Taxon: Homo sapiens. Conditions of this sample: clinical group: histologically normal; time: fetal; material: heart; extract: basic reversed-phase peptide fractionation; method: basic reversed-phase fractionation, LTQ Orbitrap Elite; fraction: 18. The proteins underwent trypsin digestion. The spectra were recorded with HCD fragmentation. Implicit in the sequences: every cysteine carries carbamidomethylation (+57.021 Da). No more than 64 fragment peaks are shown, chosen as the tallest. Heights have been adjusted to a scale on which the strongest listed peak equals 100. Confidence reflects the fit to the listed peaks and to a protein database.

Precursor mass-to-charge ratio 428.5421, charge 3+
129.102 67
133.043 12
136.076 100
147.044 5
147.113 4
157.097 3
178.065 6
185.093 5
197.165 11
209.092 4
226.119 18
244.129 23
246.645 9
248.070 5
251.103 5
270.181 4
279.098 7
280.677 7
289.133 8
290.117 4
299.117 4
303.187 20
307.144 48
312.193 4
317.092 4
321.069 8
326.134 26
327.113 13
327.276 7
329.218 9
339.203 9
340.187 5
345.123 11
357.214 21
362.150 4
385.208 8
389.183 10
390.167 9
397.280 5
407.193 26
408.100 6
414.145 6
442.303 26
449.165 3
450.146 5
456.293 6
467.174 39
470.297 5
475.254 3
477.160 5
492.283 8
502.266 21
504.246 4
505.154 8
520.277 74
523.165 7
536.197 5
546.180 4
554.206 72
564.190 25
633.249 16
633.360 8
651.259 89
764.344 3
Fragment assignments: 129.102 is y1-H2O; 133.043 is imm(C(cam)); 136.076 is imm(Y); 147.113 is y1; 157.097 is internal PS-CO; 185.093 is internal PS; 244.129 is internal DK; 248.070 is internal SC; 251.103 is a2; 279.098 is b2; 289.133 is y2-H2O; 290.117 is y2-NH3; 307.144 is y2; 321.069 is internal CC; 326.134 is y5(2+); 327.113 is internal PSC-H2O; 345.123 is internal PSC; 357.214 is internal DKI; 389.183 is b3-H2O; 390.167 is b3-NH3; 407.193 is b3; 408.100 is internal SCC; 449.165 is y3-H2O; 450.146 is y3-NH3; 467.174 is y3; 470.297 is internal DKII; 492.283 is a4; 502.266 is b4-H2O; 505.154 is internal PSCC; 520.277 is b4; 536.197 is y4-H2O; 554.206 is y4; 633.249 is y5-H2O; 633.360 is b5; 651.259 is y5; 764.344 is y6
Candidate peptides: {"YDKIIPSCCK": "99%"}
Modified residues: only the fixed ones
Formula: C55H90N14O17S2
Calculated monoisotopic mass: 1282.6050 Da
Precursor error: -0.4 ppm
Intensity explained: 77%
Bond coverage: 8 of 9
Protein match: Alpha-fetoprotein (AFP, P02771)
Position in protein: 185-194
Organism: Homo sapiens
Stretches of unproven order: Y1-D2